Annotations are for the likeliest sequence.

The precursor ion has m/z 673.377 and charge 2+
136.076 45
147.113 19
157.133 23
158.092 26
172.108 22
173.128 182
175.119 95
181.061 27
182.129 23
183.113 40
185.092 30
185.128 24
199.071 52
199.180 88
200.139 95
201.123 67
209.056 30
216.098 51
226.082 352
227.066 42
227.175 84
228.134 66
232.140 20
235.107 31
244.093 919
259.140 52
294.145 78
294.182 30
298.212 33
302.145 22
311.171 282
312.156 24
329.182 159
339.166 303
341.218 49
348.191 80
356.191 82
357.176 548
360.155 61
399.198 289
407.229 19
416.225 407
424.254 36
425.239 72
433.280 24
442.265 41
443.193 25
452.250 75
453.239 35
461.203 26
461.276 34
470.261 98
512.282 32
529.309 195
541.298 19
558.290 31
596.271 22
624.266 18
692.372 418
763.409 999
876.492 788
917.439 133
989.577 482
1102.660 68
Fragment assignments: 136.076 imm(Y) | 157.133 internal-IA-CO | 158.092 y1-NH3 | 175.119 y1 | 185.092 internal-PS | 185.128 internal-IA | 199.180 internal-IL-CO | 200.139 internal-NI-CO | 216.098 a2 | 226.082 b2-H2O | 227.066 b2-NH3 | 227.175 internal-IL | 228.134 internal-NI | 232.140 y2 | 235.107 internal-AY | 244.093 b2 | 298.212 internal-LIA | 302.145 y3-NH3 | 329.182 a3 | 339.166 b3-H2O | 341.218 internal-NIL | 348.191 internal-IAY | 357.176 b3 | 399.198 y4-NH3 | 416.225 y4 | 442.265 a4 | 452.250 b4-H2O | 453.239 b4-NH3 | 461.276 internal-LIAY | 470.261 b4 | 512.282 y5-NH3 | 529.309 y5 | 692.372 y6 | 763.409 y7 | 876.492 y8 | 989.577 y9 | 1102.660 y10
Interpretation: ENILIAYLPSGR [firm]
Chemical formula: C61H100N16O18
Theoretical neutral mass: 1344.7402 Da
Explained intensity: 83%
Bond coverage: 9 of 11
Neutral mass: 1344.739 Da

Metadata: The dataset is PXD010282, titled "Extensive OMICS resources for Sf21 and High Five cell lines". Organisms in this study: Spodoptera frugiperda and Trichoplusia ni. Sample conditions: strain: Sf21; material: cells; extract: tryptic peptides, high pH reversed-phase prefractionated; method: MaxQuant Andromeda peak list, HCD FTMS. Proteins were proteolysed with trypsin. Fragments with a clear isotope pattern were recalculated as singly charged ions.